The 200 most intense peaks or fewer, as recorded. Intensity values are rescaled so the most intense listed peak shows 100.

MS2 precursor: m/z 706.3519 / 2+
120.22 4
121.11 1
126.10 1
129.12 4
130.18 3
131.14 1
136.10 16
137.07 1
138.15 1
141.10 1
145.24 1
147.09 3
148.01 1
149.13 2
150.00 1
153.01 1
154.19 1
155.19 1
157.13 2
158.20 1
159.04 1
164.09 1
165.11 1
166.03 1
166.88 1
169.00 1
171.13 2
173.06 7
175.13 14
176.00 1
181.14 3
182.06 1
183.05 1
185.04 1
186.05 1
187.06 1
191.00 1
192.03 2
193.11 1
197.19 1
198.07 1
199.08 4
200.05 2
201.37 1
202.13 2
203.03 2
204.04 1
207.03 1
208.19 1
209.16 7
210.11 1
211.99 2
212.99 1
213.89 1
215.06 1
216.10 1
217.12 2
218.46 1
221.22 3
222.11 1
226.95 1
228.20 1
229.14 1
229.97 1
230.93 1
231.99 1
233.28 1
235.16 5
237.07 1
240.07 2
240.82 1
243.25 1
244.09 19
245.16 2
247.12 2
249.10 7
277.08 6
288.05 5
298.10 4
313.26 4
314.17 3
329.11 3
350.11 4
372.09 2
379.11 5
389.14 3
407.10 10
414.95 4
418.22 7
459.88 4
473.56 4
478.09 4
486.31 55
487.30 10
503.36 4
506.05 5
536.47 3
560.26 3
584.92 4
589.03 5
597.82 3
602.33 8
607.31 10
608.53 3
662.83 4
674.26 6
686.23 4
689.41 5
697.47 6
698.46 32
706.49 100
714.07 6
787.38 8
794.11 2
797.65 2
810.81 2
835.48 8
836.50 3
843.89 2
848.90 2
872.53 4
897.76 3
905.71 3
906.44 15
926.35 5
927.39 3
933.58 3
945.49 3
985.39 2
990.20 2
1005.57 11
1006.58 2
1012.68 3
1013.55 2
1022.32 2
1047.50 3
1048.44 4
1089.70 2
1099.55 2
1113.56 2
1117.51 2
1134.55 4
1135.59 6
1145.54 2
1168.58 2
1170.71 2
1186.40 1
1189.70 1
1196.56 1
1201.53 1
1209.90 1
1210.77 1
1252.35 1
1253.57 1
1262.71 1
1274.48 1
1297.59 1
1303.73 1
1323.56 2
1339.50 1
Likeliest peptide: DGAYVAHPDPTLR
Posterior probability: 99%
Other possibilities: none close
Mods: none
Chemical formula: C62H94N18O20
Monoisotopic mass: 1410.6892 Da
Share of listed intensity explained: 36%
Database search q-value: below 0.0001
Protein: Alpha-maltose-1-phosphate synthase (glgM, A0R2E2)
Protein's organism: Mycolicibacterium smegmatis
Precursor neutral mass: 1410.689 Da
Matched peaks:
mz,ion
136.10,Y immonium
157.13,y1-H2O
173.06,b2
175.13,y1
216.10,a3
244.09,b3
379.11,a4
407.10,b4
418.22,y7^2
486.31,y4
487.30,y4 M+1
697.47,p-H2O^2
698.46,y6
835.48,y7
836.50,y7 M+1
906.44,y8
926.35,b9
927.39,b9 M+1
1005.57,y9
1006.58,y9 M+1
1168.58,y10

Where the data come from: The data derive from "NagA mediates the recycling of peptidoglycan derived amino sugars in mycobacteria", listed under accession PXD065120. The sample is from Mycolicibacterium smegmatis. Sample details: material: whole cells; medium: Middlebrook 7H9; time: mid-exponential phase (OD600 0.8); genotype: nagA deletion mutant. The proteins had been digested by trypsin. What were the spectra measured on? Orbitrap Fusion. Fragments were measured at unit resolution, so match them within 0.5 m/z.